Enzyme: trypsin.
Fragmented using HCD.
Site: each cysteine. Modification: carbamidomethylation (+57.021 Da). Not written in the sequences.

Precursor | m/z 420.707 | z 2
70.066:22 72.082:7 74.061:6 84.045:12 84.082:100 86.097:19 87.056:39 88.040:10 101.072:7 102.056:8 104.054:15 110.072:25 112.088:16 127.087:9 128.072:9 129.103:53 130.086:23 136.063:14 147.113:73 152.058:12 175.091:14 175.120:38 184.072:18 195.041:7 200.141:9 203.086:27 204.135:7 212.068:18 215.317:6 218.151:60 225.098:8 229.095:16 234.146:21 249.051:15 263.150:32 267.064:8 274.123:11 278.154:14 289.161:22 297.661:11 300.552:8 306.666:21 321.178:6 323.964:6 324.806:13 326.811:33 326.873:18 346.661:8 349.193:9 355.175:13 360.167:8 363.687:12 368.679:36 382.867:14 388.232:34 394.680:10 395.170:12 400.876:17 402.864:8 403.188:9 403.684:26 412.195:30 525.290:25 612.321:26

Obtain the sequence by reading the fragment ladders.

Taking the precursor at m/z 420.707 with its charge of 2+, we get a neutral mass of 839.399 Da.

Reading the y ions from the C-terminus, with water plus a proton (19.018) as the start:
y1 175.120: +156.102 = R
y2 289.161: +114.041 = N
y3 388.232: +99.071 = V
y4 525.290: +137.058 = H
y5 612.321: +87.031 = S
Step from the final y ion to the whole peptide (MH+): 228.09 = a gap that fits M + P, or N + N (order open)

Combined: <gap 228.09>SHVNR. These steps give only the mass of each gap.

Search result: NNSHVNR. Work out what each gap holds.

- NN: calculated 228.086, observed 228.09
Total: 839.400 Da calculated, 839.399 Da from the precursor.

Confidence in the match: 0.99
Matched peaks: 87.06 [a1] | 175.12 [y1] | 388.23 [y3] | 263.15 [y4^2] | 412.20 [prec-NH3^2] | 612.32 [y5] | 110.07 [imm H] | 525.29 [y4] | 289.16 [y2] | 306.67 [y5^2] | 212.07 [b2-NH3] | 229.10 [b2] | 112.09 [imm R-NH3] | 355.18 [y6-NH3^2] | 363.69 [y6^2] | 297.66 [y5-H2O^2] | 72.08 [imm V]